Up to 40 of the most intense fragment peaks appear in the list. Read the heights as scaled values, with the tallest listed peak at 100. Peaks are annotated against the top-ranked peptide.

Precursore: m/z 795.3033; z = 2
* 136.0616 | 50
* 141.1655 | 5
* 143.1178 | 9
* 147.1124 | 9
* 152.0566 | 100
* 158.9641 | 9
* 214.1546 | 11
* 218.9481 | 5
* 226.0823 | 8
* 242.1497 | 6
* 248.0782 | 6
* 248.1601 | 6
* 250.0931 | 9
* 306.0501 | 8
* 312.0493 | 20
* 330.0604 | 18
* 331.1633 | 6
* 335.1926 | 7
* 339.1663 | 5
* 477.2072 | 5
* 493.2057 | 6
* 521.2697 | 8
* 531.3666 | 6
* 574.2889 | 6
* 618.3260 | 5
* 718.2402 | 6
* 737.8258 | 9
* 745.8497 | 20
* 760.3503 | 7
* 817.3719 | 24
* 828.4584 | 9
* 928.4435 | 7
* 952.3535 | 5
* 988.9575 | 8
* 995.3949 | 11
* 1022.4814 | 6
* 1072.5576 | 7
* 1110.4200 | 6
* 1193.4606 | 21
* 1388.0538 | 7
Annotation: 147.1124 y1 | 248.1601 y2 | 335.1926 y3 | 521.2697 y4 | 995.3949 y8 | 1110.4200 y9 | 1193.4606 y10-H3PO4 | 143.1178 a2
Proposed peptides:
1. GLQT[Phospho]DDDEDWSTK	99%
Modified residues: phosphorylation on T4
Chemical formula: C62H93N16O31P
Precursor neutral mass: 1588.592 Da

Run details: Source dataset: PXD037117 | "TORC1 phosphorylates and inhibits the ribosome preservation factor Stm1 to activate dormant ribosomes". Organisms in this study: Saccharomyces cerevisiae and Homo sapiens. Conditions of this sample: extract: phosphopeptides (Fe(III)-IMAC enrichment). MS instrument: Orbitrap Fusion Lumos.